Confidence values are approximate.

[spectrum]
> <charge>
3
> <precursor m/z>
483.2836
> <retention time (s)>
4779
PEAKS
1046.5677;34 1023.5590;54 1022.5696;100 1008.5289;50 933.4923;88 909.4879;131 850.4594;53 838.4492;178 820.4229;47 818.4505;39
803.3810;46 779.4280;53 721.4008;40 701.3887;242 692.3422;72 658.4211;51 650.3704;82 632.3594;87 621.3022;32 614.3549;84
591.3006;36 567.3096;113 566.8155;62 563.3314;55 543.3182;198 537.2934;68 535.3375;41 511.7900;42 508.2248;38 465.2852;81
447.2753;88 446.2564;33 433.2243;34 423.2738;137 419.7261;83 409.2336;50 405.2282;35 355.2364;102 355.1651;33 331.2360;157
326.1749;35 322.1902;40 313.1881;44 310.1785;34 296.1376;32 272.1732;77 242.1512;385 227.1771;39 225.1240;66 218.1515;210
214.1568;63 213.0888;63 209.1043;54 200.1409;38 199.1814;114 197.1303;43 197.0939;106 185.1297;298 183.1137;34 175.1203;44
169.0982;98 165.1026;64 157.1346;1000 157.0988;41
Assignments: 218.15 y2 +AK | 331.24 y3 +L | 543.32 y5 +PD | 614.35 y6 +A | 701.39 y7 +S | 838.45 y8 +H | 419.73 y8++ | 909.49 y9 +A | 1022.57 y10 +L | 511.79 y10++ | 632.36 y12++ +LQ | 185.13 b2 +AL | 200.14 y2-H2O | 566.82 y11-H2O++ | 567.31 y11-NH3++ | 409.23 b8-NH3++ | 157.13 a2 | 169.10 internal-AP | 199.18 internal-LL-CO | 209.10 internal-AH | 213.09 internal-PD | 214.16 internal-LQ-CO | 227.18 internal-LL | 242.15 internal-LQ | 296.14 internal-AHS | 313.19 internal-QLA | 322.19 internal-LAH | 326.17 internal-PDL | 355.24 internal-LLQ
Candidates: {"ALLQLAHSAPDLAK": "almost certain"}
PTMs: none | Elemental formula: C65H110N18O19 | Precursor error: +6.6 ppm | Explained intensity: 68% | Bonds covered: 9 of 13

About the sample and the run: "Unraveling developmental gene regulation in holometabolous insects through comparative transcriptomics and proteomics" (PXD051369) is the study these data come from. Organism(s): Bombyx mori. Sample conditions: material: whole animal; time: egg, freshly laid (white); stage: egg. Proteins were cut into peptides with trypsin. Data were collected with HCD fragmentation on Orbitrap Exploris 480.